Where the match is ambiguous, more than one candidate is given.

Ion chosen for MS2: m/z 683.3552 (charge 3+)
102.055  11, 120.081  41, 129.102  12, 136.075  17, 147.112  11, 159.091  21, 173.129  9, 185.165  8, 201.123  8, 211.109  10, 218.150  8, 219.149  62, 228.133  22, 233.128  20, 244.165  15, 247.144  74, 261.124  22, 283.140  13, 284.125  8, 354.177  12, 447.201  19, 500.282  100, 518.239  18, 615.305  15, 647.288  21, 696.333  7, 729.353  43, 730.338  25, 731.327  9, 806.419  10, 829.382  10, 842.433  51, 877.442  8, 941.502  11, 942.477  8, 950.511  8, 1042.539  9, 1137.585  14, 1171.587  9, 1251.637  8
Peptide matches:
1. VFLPYWAETVLNDPNAAK (99%)
Modifications: none
Calculated monoisotopic mass: 2047.0415 Da
Precursor mass error: +1.1 ppm
Marked peaks: 102.055 immonium E; 120.081 immonium F; 129.102 y1-H2O; 136.075 immonium Y; 147.112 y1; 159.091 immonium W; 201.123 y2-NH3; 218.150 y2; 219.149 a2; 228.133 int. LN; 233.128 int. PY-CO; 247.144 b2; 261.124 int. PY; 283.140 int. PNA; 354.177 int. PNAA; 447.201 int. PYW; 500.282 y5; 518.239 int. PYWA; 615.305 y6; 729.353 y7; 806.419 b6; 842.433 y8; 941.502 y9; 1042.539 y10; 1171.587 y11

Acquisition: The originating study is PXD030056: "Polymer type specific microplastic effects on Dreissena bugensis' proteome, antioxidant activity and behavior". The origin of the sample is Dreissena rostriformis bugensis. Conditions of this sample: material: digestive gland. Cleaved with trypsin. Mass spectrometer: Q Exactive HF-X.